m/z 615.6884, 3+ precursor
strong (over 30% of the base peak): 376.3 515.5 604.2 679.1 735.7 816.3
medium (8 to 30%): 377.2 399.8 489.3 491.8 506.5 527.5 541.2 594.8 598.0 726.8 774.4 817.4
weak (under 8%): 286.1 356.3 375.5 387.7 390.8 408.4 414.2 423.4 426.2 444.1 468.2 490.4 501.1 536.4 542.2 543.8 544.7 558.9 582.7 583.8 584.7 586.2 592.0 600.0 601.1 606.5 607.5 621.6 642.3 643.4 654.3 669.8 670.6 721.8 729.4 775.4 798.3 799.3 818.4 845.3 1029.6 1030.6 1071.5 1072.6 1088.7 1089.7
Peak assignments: 376.3 is y1 +K[TMT6plex] | 489.3 is y2 +I | 604.2 is y3 +D | 774.4 is y4 +K[Acetyl] | 387.7 is y4^2 | 1029.6 is y7 +PSA | 515.5 is y7^2 | 558.9 is y8^2 +S | 414.2 is b2 +[TMT6plex]-AL | 642.3 is b5 +GGN | 729.4 is b6 +S | 816.3 is b7 +S | 1071.5 is b10 +PSA | 679.1 is b12^2 +K[Acetyl]D | 735.7 is b13^2 +I | 506.5 is y7-H2O^2 | 399.8 is b7-H2O^2 | 491.8 is b9-H2O^2 | 527.5 is b10-H2O^2 | 726.8 is b13-NH3^2 or b13-H2O^2 | 377.2 is y1 iso1 | 490.4 is y2 iso1 | 643.4 is b5 iso1 | 775.4 is y4 iso1 | 817.4 is b7 iso1 | 1030.6 is y7 iso1 | 1072.6 is b10 iso1
Leading candidate: [TMT6plex]-ALGGNSSPSAK[Acetyl]DIK[TMT6plex], 0.99
Modified residues: a TMT 6/10/11-plex tag on the N-terminus, acetylation on K11 and a TMT 6/10/11-plex tag on K14
Elemental formula: C74[13C]8H139N19[15N]2O26
Error: +1.3 ppm
Matched intensity: 78%
Protein match: Large ribosomal subunit protein P2 (RPLP2, P05387)
Protein's organism: Homo sapiens
Peptide ends: one end was not made by the enzyme

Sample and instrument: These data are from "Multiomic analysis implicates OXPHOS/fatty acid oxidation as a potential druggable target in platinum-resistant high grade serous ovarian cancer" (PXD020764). The sample derives from Homo sapiens. Recorded for this sample: material: cells; health: high grade serous ovarian cancer; extract: acetyl-lysine peptide enrichment (acetylome); multiplexed conditions: cell line pairs (platinum-sensitive and resistant), carboplatin 8 h, 24 h or vehicle, plus bridge channel. Protease: trypsin. Spectra were recorded on Orbitrap Fusion using CID fragmentation. Fragment tolerance: 0.5 m/z.